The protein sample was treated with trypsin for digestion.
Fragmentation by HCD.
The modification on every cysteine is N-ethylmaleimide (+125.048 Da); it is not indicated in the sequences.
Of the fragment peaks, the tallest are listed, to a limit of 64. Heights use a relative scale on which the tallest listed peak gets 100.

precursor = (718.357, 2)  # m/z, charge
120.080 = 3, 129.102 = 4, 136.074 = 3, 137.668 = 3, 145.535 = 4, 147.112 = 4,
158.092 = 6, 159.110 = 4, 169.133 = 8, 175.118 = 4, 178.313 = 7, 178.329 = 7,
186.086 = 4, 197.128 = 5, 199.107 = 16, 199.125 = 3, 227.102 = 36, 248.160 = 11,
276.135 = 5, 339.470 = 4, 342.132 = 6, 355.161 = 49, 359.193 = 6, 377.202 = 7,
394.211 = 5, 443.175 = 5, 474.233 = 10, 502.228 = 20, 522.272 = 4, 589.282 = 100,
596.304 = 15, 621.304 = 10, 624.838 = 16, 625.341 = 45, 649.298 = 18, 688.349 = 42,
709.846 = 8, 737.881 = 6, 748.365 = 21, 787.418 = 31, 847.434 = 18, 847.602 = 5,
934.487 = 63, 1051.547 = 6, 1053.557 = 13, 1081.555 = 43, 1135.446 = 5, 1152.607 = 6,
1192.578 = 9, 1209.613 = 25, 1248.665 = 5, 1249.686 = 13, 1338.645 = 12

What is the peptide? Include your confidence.
1. PEQFFVVPDETK (confidence 99%)

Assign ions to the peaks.
589.28,y5
934.49,y8
355.16,b3
1081.56,y9
688.35,y6
227.10,b2
787.42,y7
1209.61,y10
748.37,b6
502.23,b4
649.30,b5
847.43,b7
199.11,a2
596.30,y10-H2O²⁺
1338.65,y11
248.16,y2
474.23,a4
621.30,a5
1192.58,y10-NH3
709.85,precursor-NH3²⁺
169.13,VP-CO internal
377.20,y3
342.13,PDE internal
359.19,y3-H2O
443.18,PDET internal
276.14,QF internal
197.13,VP internal
394.21,y7²⁺
147.11,y1
522.27,QFFV internal
129.10,y1-H2O
120.08,F immonium